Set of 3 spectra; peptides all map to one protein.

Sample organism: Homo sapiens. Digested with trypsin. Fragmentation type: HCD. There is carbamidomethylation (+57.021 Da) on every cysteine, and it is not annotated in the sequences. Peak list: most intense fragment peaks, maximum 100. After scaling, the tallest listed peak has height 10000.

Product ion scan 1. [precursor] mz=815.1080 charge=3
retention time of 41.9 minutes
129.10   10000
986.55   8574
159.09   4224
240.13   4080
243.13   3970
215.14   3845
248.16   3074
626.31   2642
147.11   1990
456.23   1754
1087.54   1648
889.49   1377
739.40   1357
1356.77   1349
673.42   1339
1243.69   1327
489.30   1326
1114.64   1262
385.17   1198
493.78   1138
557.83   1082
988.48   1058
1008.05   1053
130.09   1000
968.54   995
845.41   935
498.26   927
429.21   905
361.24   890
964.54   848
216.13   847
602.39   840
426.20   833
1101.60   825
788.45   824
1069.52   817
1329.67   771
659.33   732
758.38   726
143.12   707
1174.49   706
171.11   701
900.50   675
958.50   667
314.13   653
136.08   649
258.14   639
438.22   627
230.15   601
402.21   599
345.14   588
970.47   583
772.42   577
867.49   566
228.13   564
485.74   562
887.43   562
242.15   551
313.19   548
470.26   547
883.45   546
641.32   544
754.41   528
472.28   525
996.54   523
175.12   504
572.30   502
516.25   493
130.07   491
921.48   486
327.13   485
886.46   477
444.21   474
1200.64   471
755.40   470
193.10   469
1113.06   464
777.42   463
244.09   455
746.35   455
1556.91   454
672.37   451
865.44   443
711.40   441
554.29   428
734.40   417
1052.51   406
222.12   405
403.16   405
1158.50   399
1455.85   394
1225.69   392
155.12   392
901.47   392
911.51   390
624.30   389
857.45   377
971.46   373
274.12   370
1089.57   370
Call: IEWSKNETVIEKPTDALQITK
Certainty: confident, 99%
Ions assigned: y1 = 147.11 | y2 = 248.16 | y3 = 361.24 | y4 = 489.30 | y5 = 602.39 | y6 = 673.42 | y7 = 788.45 | y8 = 889.49 | y9 = 986.55 | y9²⁺ = 493.78 | y10 = 1114.64 | y10²⁺ = 557.83 | y11 = 1243.69 | y12 = 1356.77 | y16²⁺ = 900.50 | y17²⁺ = 964.54 | y18²⁺ = 1008.05 | y18³⁺ = 672.37 | b2 = 243.13 | b3 = 429.21 | b4 = 516.25 | b6 = 758.38 | b7 = 887.43 | b8 = 988.48 | b9 = 1087.54 | b11 = 1329.67 | y1-H2O = 129.10 | y1-NH3 = 130.09 | y2-H2O = 230.15 | y4-NH3 = 472.28 | y9-H2O = 968.54 | b8-H2O = 970.47 | b8-H2O²⁺ = 485.74 | b9-H2O = 1069.52 | b19-H2O²⁺ = 1089.57 | a2 = 215.14 | internal-SK = 216.13 | internal-EK-H2O = 240.13 | internal-LQ = 242.15 | internal-NE = 244.09 | internal-EK = 258.14 | internal-WS = 274.12 | internal-ALQ = 313.19 | internal-PTD = 314.13 | internal-NET-H2O = 327.13 | internal-NET = 345.14 | internal-PTDA = 385.17 | internal-WSK = 402.21 | internal-EWS = 403.16 | internal-NETV = 444.21 | internal-PTDAL = 498.26 | internal-PTDALQ = 626.31 | imm(W) = 159.09

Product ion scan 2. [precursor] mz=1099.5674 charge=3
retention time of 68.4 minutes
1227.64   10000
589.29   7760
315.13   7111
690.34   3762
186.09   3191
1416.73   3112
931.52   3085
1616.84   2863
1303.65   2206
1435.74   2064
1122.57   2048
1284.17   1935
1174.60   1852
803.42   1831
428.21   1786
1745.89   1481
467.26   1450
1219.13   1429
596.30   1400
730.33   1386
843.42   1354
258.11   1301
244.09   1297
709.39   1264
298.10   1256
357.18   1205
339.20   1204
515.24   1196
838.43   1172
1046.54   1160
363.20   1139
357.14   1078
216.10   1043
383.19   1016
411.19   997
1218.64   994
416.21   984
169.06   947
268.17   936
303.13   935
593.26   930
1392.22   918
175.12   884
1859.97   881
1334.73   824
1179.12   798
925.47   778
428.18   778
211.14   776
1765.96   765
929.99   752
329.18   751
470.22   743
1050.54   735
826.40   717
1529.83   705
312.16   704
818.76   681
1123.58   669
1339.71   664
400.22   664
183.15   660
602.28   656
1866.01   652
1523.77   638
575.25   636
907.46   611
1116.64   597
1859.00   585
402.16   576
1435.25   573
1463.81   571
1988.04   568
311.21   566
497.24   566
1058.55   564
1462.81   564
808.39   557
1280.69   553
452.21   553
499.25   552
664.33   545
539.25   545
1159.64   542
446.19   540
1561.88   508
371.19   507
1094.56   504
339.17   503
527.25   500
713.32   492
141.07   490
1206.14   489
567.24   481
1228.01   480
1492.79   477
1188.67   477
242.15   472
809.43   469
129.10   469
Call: ANELSSQLPLGAQELQ(+0.98)SILEQDKLTPESTR
Certainty: confident, 98%
Ions assigned: y1 = 175.12 | y3 = 363.20 | y5 = 589.29 | y6 = 690.34 | y7 = 803.42 | y8 = 931.52 | y9 = 1046.54 | y10 = 1174.60 | y11 = 1303.65 | y12 = 1416.73 | y14 = 1616.84 | y15 = 1745.89 | y16²⁺ = 929.99 | y18²⁺ = 1058.55 | y20²⁺ = 1122.57 | y22²⁺ = 1227.64 | y23²⁺ = 1284.17 | y26²⁺ = 1435.25 | b2 = 186.09 | b3 = 315.13 | b4 = 428.21 | b5 = 515.24 | b6 = 602.28 | b7 = 730.33 | b8 = 843.42 | y22-H2O²⁺ = 1218.64 | y22-NH3²⁺ = 1219.13 | b2-NH3 = 169.06 | b3-NH3 = 298.10 | b4-NH3 = 411.19 | b5-H2O = 497.24 | b8-NH3 = 826.40 | a4 = 400.22 | internal-LP-CO = 183.15 | internal-LP = 211.14 | internal-SQ = 216.10 | internal-QL = 242.15 | internal-NE = 244.09 | internal-QE = 258.11 | internal-PLG = 268.17 | internal-SSQ = 303.13 | internal-SQL = 329.18 | internal-NEL-H2O = 339.17 | internal-QLP = 339.20 | internal-NEL = 357.18 | internal-QEL = 371.19 | internal-LSSQ = 416.21 | internal-PLGAQ = 467.26 | internal-PLGAQE = 596.30

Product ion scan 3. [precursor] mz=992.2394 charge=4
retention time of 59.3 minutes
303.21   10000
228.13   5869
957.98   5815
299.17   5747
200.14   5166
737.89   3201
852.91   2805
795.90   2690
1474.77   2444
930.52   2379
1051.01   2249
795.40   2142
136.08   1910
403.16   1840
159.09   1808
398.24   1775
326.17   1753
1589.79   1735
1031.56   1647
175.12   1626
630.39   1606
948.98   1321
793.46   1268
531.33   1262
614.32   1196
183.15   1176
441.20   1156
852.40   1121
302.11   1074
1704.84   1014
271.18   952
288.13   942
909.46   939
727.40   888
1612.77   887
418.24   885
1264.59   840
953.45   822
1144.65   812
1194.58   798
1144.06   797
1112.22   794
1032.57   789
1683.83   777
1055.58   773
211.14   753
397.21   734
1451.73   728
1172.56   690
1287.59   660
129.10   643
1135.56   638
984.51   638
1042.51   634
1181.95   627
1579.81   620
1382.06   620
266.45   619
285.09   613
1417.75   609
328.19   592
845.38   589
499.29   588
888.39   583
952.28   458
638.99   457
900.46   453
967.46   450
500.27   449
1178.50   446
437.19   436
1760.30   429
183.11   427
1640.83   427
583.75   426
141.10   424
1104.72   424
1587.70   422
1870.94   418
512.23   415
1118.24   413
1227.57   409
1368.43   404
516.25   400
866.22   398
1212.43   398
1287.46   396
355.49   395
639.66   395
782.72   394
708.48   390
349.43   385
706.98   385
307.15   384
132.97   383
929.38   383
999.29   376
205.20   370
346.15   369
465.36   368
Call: NLAVTDIKAESCYLTWDAPLDN(+0.98)GGSEITHYVIDKR
Certainty: confident, 99%
Ions assigned: y1 = 175.12 | y2 = 303.21 | y3 = 418.24 | y4 = 531.33 | y5 = 630.39 | y6 = 793.46 | y7 = 930.52 | y8 = 1031.56 | y9 = 1144.65 | y12 = 1417.75 | y13 = 1474.77 | y13²⁺ = 737.89 | y14 = 1589.79 | y14²⁺ = 795.40 | y15 = 1704.84 | y15²⁺ = 852.91 | y16²⁺ = 909.46 | y17²⁺ = 957.98 | y17³⁺ = 638.99 | y19²⁺ = 1051.01 | y20²⁺ = 1144.06 | y21²⁺ = 1194.58 | b2 = 228.13 | b3 = 299.17 | b4 = 398.24 | b5 = 499.29 | b6 = 614.32 | b7 = 727.40 | b10 = 1055.58 | b34³⁺ = 1264.59 | y16-H2O²⁺ = 900.46 | y17-H2O²⁺ = 948.98 | y18-H2O²⁺ = 984.51 | y19-NH3²⁺ = 1042.51 | y20-NH3²⁺ = 1135.56 | a2 = 200.14 | a3 = 271.18 | internal-PL-CO = 183.15 | internal-PL = 211.14 | internal-TW = 288.13 | internal-WD = 302.11 | internal-PLD = 326.17 | internal-VID = 328.19 | internal-DAPL = 397.21 | internal-TWD = 403.16 | internal-CYL = 437.19 | internal-PLDN(+0.98) = 441.20 | internal-LTWD = 516.25 | imm(Y) = 136.08 | imm(W) = 159.09 | y14²⁺ iso1 = 795.90

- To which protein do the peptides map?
  Titin (TTN, Q8WZ42).